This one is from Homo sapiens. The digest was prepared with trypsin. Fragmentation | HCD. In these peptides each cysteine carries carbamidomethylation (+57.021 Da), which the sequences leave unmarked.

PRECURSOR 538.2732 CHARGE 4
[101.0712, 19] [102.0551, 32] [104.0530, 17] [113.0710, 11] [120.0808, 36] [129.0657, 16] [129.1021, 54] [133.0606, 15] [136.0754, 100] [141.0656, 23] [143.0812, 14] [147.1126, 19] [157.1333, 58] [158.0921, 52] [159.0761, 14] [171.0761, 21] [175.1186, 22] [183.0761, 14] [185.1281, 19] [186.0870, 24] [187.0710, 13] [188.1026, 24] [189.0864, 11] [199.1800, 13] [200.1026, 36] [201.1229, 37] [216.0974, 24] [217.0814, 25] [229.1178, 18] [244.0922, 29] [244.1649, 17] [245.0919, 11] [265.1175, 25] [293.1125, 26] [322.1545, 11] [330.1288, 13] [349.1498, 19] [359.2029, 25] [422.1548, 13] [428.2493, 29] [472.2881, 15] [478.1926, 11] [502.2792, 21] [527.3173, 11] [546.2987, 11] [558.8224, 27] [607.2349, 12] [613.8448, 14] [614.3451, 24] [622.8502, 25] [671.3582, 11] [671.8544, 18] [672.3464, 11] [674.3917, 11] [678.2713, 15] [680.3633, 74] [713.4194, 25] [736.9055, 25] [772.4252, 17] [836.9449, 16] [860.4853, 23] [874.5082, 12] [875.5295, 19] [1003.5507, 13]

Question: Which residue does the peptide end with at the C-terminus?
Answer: K, lysine.

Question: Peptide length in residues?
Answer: A total of 18 residues.

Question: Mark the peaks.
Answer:
ion	m/z
y1 +K	147.1126
y4 +REN	546.2987
y5 +K	674.3917
y7 +TV	874.5082
y8 +E	1003.5507
y8^2	502.2792
y9^2 +L	558.8224
y10^2 +Q	622.8502
y11^2 +D	680.3633
y12^2 +L	736.9055
y13^2 +A	772.4252
y14^2 +E	836.9449
b2 +NA	186.0870
b3 +Y	349.1498
b4 +E	478.1926
b5 +E	607.2349
b6 +A	678.2713
y1-H2O	129.1021
y10-H2O^2	613.8448
y11-H2O^2	671.3582
y11-NH3^2	671.8544
a2	158.0921
internal EEA	330.1288
internal YEE	422.1548
immonium Q	101.0712
immonium E	102.0551
immonium Y	136.0754

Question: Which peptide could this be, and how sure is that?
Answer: NAYEEALDQLETVKRENK (0.99)

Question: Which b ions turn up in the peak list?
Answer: b2, b3, b4, b5 and b6.

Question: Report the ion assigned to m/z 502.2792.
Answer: The peak at m/z 502.2792 is y8^2: the last 8 residues (ETVKRENK), charge 2+.